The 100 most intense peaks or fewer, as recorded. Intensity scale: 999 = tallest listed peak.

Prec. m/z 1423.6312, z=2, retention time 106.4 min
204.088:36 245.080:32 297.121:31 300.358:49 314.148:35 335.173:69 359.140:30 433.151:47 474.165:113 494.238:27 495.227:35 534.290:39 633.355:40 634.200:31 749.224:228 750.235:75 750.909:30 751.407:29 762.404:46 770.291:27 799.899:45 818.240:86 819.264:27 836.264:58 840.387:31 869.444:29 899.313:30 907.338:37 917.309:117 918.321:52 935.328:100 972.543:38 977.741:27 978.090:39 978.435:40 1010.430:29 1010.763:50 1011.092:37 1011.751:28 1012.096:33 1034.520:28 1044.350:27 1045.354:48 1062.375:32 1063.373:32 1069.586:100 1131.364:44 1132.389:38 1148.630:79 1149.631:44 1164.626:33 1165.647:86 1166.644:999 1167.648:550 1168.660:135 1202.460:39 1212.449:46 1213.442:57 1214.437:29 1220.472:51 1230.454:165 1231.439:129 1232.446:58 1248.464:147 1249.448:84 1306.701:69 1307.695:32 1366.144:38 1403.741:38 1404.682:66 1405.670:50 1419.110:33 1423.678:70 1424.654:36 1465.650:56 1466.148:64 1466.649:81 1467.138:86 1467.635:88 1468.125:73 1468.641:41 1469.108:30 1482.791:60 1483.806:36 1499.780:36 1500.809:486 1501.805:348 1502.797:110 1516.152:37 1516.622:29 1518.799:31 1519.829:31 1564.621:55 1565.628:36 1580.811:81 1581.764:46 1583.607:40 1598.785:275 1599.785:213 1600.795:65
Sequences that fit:
  QGQPTC[+57.0215]DC[+57.0215]DSVPPGT[+79.9663]PPPIESFTFK[+4.0251]: 90%
Modifications: carbamidomethylation on C6, carbamidomethylation on C8, phosphorylation on T15 and a SILAC label on K25; Molecular formula: C120H177[2H]4N30O44PS2; Theoretical neutral mass: 2845.2278 Da; Share of listed intensity explained: 66%; Bond coverage: 9 of 24; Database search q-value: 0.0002; Observed mass: 2845.248 Da; Residues the ladder does not order: Q1-Q3, P4-D9, S10-V11, G14-T15, P18-I19, S21-K25
Ion assignments:
mz,ion
633.355,y5
762.404,y6
972.543,y8
1069.586,y9
1166.644,y10
1404.682,y12
1598.785,y14
799.899,y14 2+
314.148,b3
1062.375,b9
1248.464,b11
1148.630,y10-H2O
1306.701,y12-H3PO4
1403.741,y13-H3PO4
1500.809,y14-H3PO4
1581.764,y14-NH3
750.909,y14-H3PO4 2+
297.121,b3-NH3
494.238,b5-H2O
495.227,b5-NH3
770.291,b7-NH3
1044.350,b9-H2O
1045.354,b9-NH3
1132.389,b10-NH3
1230.454,b11-H2O
1231.439,b11-NH3
1220.472,a11
359.140,int(PTC[+57.0215])
433.151,int(PPGT[+79.9663])
474.165,int(PTC[+57.0215]D)
634.200,int(PTC[+57.0215]DC[+57.0215])
749.224,int(PTC[+57.0215]DC[+57.0215]D)
750.235,int(PTC[+57.0215]DC[+57.0215]D) isotope
751.407,y14-H3PO4 2+ isotope
1063.373,b9 isotope
1149.631,y10-H2O isotope
1167.648,y10 isotope
1168.660,y10 2nd isotope
1232.446,b11-NH3 isotope
1307.695,y12-H3PO4 isotope
1501.805,y14-H3PO4 isotope
1502.797,y14-H3PO4 2nd isotope
1599.785,y14 isotope
1600.795,y14 2nd isotope

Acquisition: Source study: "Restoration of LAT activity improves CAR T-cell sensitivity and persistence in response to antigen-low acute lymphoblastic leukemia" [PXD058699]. Organism(s): Homo sapiens. SDS/TCEP lysis, SP3 digestion with Lys-C/trypsin, TiO2 then Fe-NTA phosphopeptide enrichment, high-pH C18 fractionation into 12 concatenated fractions; SILAC (light/medium/heavy) analysed on Q Exactive HF-X. Sample conditions: strain: Jurkat (CD22BBz CAR clone) co-incubated with NALM6; material: cells; time: 15 min co-incubation; extract: phosphopeptides (TiO2 and Fe-NTA enrichment); fraction: high pH fraction 11. Protein cleavage by trypsin. Instrument and fragmentation method: Q Exactive HF-X, HCD.